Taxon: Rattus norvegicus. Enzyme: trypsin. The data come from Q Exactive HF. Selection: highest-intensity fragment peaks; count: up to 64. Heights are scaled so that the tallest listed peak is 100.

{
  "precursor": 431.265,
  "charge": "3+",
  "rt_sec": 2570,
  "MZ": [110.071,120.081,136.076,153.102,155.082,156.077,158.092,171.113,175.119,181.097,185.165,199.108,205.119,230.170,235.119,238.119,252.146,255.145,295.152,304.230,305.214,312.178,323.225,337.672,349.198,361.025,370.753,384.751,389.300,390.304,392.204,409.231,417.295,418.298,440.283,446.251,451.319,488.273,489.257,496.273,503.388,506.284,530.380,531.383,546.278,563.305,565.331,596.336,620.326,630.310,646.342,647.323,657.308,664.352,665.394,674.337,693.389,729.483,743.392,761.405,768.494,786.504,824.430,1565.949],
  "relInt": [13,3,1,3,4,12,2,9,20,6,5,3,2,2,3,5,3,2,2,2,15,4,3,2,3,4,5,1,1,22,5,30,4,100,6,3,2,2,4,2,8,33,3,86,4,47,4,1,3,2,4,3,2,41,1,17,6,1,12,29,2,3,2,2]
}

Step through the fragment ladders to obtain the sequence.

Precursor record: m/z 431.265 | charge 3+ | neutral mass 1290.773 Da.

Series: y; read from: C-terminus; start: water plus a proton (19.018):
y1 175.119: +156.101 = R
y2 312.178: +137.059 = H
y3 409.231: +97.053 = P
y4 506.284: +97.053 = P
y5 563.305: +57.021 = G
y6 664.352: +101.047 = T
y7 761.405: +97.053 = P
Taking the last y ion from MH+ leaves 530.38 = perhaps L/I + L/I, after taking off the terminal +304.21

Here is the b series, read from the N-terminus and starting from a proton (1.007):
b1 418.298: +417.291 = L/I with the terminal +304.21
b2 531.383: +113.085 = L/I
b4 729.483: +198.100 = a gap (could be P + T, in either order)
b5 786.504: +57.021 = G

Spectrum assigned to (+304.21)-LLPTGPPHR (calc. 1290.773 Da). The masses do not tell L from I, so that choice is not read from the ladders.

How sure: firm, 99%
Assignments:
  418.30 b1
  531.38 b2
  563.31 y5
  664.35 y6
  506.28 y4
  409.23 y3
  761.41 y7
  390.30 a1
  175.12 y1
  305.21 cleaved tag
  110.07 immonium H
  743.39 y7-H2O
  171.11 PT-CO internal
  503.39 a2
  181.10 PT-H2O internal
  392.20 y3-NH3
  489.26 y4-NH3
  546.28 y5-NH3
  155.08 GP internal
  646.34 y6-H2O
  312.18 y2
  235.12 PH internal
  786.50 b5
  199.11 PT internal
  647.32 y6-NH3
  158.09 y1-NH3
  295.15 y2-NH3
  205.12 y3++
  768.49 b5-H2O
  488.27 y4-H2O
  729.48 b4